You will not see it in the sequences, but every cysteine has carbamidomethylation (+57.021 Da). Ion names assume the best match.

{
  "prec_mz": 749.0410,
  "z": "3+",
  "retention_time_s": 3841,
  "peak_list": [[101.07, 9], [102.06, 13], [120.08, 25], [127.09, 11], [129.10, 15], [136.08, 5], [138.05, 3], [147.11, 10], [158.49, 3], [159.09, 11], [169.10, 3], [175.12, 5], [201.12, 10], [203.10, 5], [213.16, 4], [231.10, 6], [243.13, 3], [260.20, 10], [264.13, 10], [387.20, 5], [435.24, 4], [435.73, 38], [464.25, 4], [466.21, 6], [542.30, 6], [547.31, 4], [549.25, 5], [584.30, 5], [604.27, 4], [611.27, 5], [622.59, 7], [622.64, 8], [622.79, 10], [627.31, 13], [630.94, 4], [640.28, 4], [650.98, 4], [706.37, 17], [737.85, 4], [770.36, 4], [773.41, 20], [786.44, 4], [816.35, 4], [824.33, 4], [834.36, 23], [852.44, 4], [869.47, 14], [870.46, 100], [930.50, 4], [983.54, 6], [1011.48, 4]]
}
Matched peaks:
mz,ion
101.07,Imm-Q
102.06,Imm-E
120.08,Imm-F
129.10,y1-H2O
147.11,y1
169.10,int AP
203.10,a2
231.10,b2
243.13,int Q[+0.9840]L
260.20,y2
387.20,y7++
435.73,y8++
466.21,b8++
542.30,int PPSFL
547.31,y5
549.25,b10-H2O++
611.27,int PPEASQ[+0.9840]
622.79,b11-H2O++
706.37,y13++
773.41,y7
816.35,b7-H2O
834.36,b7
852.44,y8-H2O
870.46,y8
983.54,y9
Peptide candidates:
- TEM[+15.9949]KQEAPPSFLPPEASQ[+0.9840]LK (85%)
Molecular formula: C99H157N23O34S | Mass error: +1.2 ppm | Protein match: Heterogeneous nuclear ribonucleoprotein U-like protein 1 (Hnrnpul1, Q8VDM6) | Organism: Mus musculus

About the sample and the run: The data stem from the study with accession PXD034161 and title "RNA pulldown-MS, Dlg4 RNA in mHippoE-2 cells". This sample is of Mus musculus origin. Enzyme used for proteolysis: trypsin. Spectra from Q Exactive HF.